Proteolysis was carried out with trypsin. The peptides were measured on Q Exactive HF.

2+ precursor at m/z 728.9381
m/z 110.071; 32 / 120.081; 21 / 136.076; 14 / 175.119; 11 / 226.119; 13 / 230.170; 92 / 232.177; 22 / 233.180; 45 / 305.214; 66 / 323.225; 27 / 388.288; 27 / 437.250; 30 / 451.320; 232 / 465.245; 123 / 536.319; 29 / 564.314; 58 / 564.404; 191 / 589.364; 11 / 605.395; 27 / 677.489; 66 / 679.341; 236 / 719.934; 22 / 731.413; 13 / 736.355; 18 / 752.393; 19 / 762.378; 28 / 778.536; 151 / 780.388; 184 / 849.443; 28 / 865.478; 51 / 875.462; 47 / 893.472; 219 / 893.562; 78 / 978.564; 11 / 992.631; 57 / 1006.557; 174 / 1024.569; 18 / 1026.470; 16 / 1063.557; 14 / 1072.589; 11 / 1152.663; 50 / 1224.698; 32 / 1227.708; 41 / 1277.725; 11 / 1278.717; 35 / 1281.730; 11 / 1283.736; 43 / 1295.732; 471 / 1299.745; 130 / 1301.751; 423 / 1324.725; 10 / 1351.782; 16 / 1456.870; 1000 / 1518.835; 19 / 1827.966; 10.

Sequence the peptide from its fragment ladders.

Precursor m/z 728.9381 at 2+ works out to 1455.862 Da neutral mass.

The y ladder begins at 19.018 (water plus a proton) and is read from the C-terminus:
y1 451.320: +432.302 = K(+304.21)
y2 564.404: +113.084 = L/I
y3 677.489: +113.085 = L/I
y4 778.536: +101.047 = T
y5 893.562: +115.026 = D
y6 992.631: +99.069 = V
End of the y ladder to MH+: 464.24 = C(+57.02) with the terminal +304.21

b-ion ladder, read starting at the N-terminus, from a single proton (1.007):
b1 465.245: +464.238 = C(+57.02) with the terminal +304.21
b2 564.314: +99.069 = V
b3 679.341: +115.027 = D
b4 780.388: +101.047 = T
b5 893.472: +113.084 = L/I
b6 1006.557: +113.085 = L/I
The whole peptide (MH+ - H2O) lies 432.30 above the last b ion, matching K(+304.21)

The peptide assignment is [+304.2071]-C[+57.0215]VDTILK[+304.2071], for which the calculated mass is 1455.862 Da. These steps cannot tell L from I.

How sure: probable, 90%
Competing matches: [+304.2071]-C[+57.0215]VDTLLK[+304.2071] [unlikely, 10%]
What each peak is (best match): 305.214: whole tag, 437.250: a1, 451.320: y1, 465.245: b1, 536.319: a2, 564.314: b2, 564.404: y2, 677.489: y3, 679.341: b3, 719.934: precursor-H2O++, 752.393: a4, 762.378: b4-H2O, 778.536: y4, 780.388: b4, 865.478: a5, 875.462: b5-H2O, 893.472: b5, 893.562: y5, 978.564: a6, 992.631: y6, 1006.557: b6, 1456.870: precursor